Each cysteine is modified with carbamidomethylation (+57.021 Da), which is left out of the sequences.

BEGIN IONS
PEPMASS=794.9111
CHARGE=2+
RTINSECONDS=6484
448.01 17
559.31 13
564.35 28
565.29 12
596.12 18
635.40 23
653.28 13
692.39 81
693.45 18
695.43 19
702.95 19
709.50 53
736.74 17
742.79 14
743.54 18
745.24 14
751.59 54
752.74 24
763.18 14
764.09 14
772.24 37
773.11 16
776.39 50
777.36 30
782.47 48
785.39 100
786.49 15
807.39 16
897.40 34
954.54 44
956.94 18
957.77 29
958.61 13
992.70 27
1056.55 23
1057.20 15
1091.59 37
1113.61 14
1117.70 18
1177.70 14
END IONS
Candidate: AIVDVHFDPATTFR
Estimated confidence: confident, 99%
PTMs: none; Formula: C73H109N19O21; Measured neutral mass: 1587.808 Da
Peak assignments:
  692.39 y6
  807.39 y7 +D
  954.54 y8 +F
  1091.59 y9 +H
  596.12 y10++ +V
  653.28 y11++ +D
  702.95 y12++ +V
  635.40 b6
  782.47 b7 +F
  897.40 b8 +D
  693.45 y6 isotope

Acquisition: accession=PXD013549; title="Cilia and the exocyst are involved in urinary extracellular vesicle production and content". The sample analysed here came from Canis lupus familiaris. Experimental condition: strain: MDCK; material: extracellular vesicles from conditioned medium; medium: MEM with 5% exosome-depleted FBS; extract: ultracentrifugation pellet, tryptic digest. enzyme=trypsin. Spectra from LTQ Orbitrap Elite. MS2 resolution: low (0.5 m/z tolerance).